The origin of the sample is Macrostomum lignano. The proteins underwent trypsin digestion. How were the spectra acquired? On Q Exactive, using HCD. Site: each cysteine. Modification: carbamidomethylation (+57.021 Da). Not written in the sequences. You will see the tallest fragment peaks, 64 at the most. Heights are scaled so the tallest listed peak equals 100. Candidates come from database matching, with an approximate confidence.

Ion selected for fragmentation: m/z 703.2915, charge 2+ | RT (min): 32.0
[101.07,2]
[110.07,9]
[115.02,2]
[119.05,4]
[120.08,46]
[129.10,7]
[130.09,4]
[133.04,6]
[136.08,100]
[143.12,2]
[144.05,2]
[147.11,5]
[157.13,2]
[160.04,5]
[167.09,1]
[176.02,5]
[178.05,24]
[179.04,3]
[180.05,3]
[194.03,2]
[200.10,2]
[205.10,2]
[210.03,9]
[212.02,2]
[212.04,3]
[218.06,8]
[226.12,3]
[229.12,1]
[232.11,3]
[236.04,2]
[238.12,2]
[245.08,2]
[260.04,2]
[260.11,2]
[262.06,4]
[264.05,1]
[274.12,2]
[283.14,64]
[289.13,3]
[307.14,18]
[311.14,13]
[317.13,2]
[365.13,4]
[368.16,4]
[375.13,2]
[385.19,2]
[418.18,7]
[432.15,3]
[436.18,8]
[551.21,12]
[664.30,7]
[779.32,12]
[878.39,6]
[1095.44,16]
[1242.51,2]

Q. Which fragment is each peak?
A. immonium F at 120.08 | y1-H2O at 129.10 | y1-NH3 at 130.09 | immonium C(cam) at 133.04 | immonium Y at 136.08 | y1 at 147.11 | int. FG at 205.10 | int. GC at 218.06 | int. DI at 229.12 | int. CV-CO at 232.11 | int. DE at 245.08 | int. CV at 260.11 | a2 at 283.14 | y2-H2O at 289.13 | y2 at 307.14 | b2 at 311.14 | int. GCV at 317.13 | int. FGC at 365.13 | b3 at 368.16 | int. CVD at 375.13 | y3-H2O at 418.18 | int. GCVD at 432.15 | y3 at 436.18 | y4 at 551.21 | y5 at 664.30 | y6 at 779.32 | y7 at 878.39 | y9 at 1095.44 | y10 at 1242.51

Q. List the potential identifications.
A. YFGCVDIDECK
How sure: 99%

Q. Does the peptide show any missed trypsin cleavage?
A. There are none.